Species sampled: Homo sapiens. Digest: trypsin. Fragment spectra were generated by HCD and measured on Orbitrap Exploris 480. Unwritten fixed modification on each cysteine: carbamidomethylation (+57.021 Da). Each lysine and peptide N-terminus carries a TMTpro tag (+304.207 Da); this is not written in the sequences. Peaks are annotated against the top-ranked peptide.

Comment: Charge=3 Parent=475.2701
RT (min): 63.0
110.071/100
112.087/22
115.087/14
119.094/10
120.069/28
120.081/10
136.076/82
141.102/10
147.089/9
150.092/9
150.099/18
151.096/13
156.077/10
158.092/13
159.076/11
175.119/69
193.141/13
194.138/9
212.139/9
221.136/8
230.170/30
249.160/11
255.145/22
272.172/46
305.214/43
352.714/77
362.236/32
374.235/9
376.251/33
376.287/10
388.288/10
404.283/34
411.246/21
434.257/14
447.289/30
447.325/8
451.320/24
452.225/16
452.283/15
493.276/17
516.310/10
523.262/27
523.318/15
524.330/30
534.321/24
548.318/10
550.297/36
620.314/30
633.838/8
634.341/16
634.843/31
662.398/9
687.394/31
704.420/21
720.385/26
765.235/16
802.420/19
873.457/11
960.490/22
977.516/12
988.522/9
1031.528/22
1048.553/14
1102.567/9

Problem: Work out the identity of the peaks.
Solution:
  175.119 y1 +R
  272.172 y2 +P
  704.420 y5 +YLR
  352.714 y5²⁺
  977.516 y8 +SAD
  1048.553 y9 +A
  376.251 b1 +A
  447.289 b2 +A
  534.321 b3 +S
  720.385 b5 +AD
  158.092 y1-NH3
  255.145 y2-NH3
  411.246 y3-NH3
  524.330 y4-NH3
  687.394 y5-NH3
  802.420 y6-NH3
  873.457 y7-NH3
  960.490 y8-NH3
  1031.528 y9-NH3
  516.310 b3-H2O
  159.076 int(AS)
  112.087 immonium R-NH3
  136.076 immonium Y
  305.214 cleaved tag

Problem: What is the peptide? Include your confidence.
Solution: {"AASADYLRPR": "99%"}

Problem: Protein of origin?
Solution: Eukaryotic translation initiation factor 4E transporter (EIF4ENIF1, Q9NRA8), residues 575 to 584.

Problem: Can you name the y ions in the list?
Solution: y1, y2, y5, y8 and y9.